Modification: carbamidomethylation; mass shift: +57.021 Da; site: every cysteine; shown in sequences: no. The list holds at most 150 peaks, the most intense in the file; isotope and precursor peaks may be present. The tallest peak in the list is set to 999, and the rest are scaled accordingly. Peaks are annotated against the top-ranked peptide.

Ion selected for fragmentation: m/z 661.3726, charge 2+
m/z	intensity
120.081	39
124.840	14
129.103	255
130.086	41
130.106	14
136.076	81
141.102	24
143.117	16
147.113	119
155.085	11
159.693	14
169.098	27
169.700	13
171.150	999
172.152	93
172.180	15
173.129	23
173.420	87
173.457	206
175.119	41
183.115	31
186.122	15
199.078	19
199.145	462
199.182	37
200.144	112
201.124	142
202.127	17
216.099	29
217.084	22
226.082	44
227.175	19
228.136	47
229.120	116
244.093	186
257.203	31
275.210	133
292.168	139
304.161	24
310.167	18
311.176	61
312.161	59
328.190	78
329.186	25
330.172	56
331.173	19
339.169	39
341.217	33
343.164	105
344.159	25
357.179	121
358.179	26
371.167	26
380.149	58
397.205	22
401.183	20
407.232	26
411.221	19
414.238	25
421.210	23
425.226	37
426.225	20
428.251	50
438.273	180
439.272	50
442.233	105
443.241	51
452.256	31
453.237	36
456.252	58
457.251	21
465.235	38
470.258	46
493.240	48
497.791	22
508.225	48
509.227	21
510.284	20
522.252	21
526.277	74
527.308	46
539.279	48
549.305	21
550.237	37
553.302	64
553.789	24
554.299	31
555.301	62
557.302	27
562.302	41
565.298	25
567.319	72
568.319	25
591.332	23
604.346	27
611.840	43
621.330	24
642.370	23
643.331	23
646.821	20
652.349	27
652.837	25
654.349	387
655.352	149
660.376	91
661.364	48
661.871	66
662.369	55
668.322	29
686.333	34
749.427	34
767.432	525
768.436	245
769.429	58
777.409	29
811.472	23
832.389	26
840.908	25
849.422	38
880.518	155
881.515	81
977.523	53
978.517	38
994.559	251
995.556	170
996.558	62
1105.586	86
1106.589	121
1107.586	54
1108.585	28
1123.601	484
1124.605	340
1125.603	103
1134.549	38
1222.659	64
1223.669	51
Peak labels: 129.103: y(1)-H2O, 130.086: y(1)-NH3, 130.106: y(1)-H2O M+1, 136.076: imm(Y), 147.113: y(1), 171.150: a(2), 172.152: a(2) M+1, 173.129: internal-IS-CO, 183.115: internal-IS-H2O, 199.145: b(2), 199.182: internal-II-CO, 201.124: internal-IS, 202.127: internal-IS M+1, 216.099: internal-EN-CO, 217.084: internal-SE, 226.082: internal-EN-H2O, 227.175: internal-II, 228.136: internal-NI, 229.120: internal-VE, 244.093: internal-EN, 275.210: y(2), 292.168: internal-YK, 328.190: b(3), 339.169: internal-ENI-H2O, 341.217: internal-NII, 343.164: internal-VEN, 357.179: internal-ENI, 358.179: internal-ENI M+1, 380.149: internal-SEY, 414.238: a(4), 421.210: internal-EYK, 428.251: internal-NIIS, 438.273: y(3), 439.272: y(3) M+1, 442.233: b(4), 497.791: y(8)++, 549.305: y(4)-H2O, 553.302: y(9)-H2O++, 553.789: y(9)-NH3++, 562.302: y(9)++, 567.319: y(4), 568.319: y(4) M+1, 611.840: y(10)++, 654.349: y(5), 655.352: y(5) M+1, 749.427: y(6)-H2O, 767.432: y(6), 768.436: y(6) M+1, 880.518: y(7), 881.515: y(7) M+1, 977.523: y(8)-NH3, 994.559: y(8), 995.556: y(8) M+1, 996.558: y(8) M+2, 1105.586: y(9)-H2O, 1106.589: y(9)-NH3, 1107.586: y(9)-NH3 M+1, 1108.585: y(9)-NH3 M+2, 1123.601: y(9), 1124.605: y(9) M+1, 1125.603: y(9) M+2, 1222.659: y(10), 1223.669: y(10) M+1
ID: VVENIISEYKK (near certain, 99%)
Modifications: none
Elemental formula: C60H100N14O19
Theoretical neutral mass: 1320.7289 Da
Share of listed intensity explained: 74%
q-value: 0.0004
Order not shown by the fragments: none

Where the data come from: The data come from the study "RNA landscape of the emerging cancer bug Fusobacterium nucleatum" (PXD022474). Species sampled: Fusobacterium nucleatum subsp. nucleatum ATCC 23726. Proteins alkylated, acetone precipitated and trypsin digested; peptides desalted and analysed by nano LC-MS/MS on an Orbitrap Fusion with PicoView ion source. Sample conditions: strain: ATCC 23726. The proteins had been digested by trypsin. These are HCD spectra acquired on Orbitrap Fusion.